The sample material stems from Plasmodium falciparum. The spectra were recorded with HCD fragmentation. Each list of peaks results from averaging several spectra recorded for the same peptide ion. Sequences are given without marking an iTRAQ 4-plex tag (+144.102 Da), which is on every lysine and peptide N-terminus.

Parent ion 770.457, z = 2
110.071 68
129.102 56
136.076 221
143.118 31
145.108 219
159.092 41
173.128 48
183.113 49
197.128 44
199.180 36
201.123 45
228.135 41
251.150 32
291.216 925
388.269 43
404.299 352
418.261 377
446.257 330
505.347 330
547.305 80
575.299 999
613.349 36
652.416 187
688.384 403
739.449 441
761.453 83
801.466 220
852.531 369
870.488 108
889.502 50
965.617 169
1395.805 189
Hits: {"MGIEILSFTIK": 0.99}
Elemental formula: C66[13C]6H122N14[15N]2O18S; Calculated monoisotopic mass: 1538.8986 Da; Intensity explained: 87%; Bonds covered: 8 of 10; Order not fixed by the main ion series: M1-I3
Interpreted peaks: 145.108 -> intact tag; 173.128 -> int. LS-CO; 183.113 -> int. LS-H2O; 201.123 -> int. LS; 291.216 -> y1; 404.299 -> y2; 418.261 -> a3; 446.257 -> b3; 505.347 -> y3; 547.305 -> a4; 575.299 -> b4; 652.416 -> y4; 688.384 -> b5; 739.449 -> y5; 761.453 -> p-H2O^2; 801.466 -> b6; 852.531 -> y6; 870.488 -> b7-H2O; 965.617 -> y7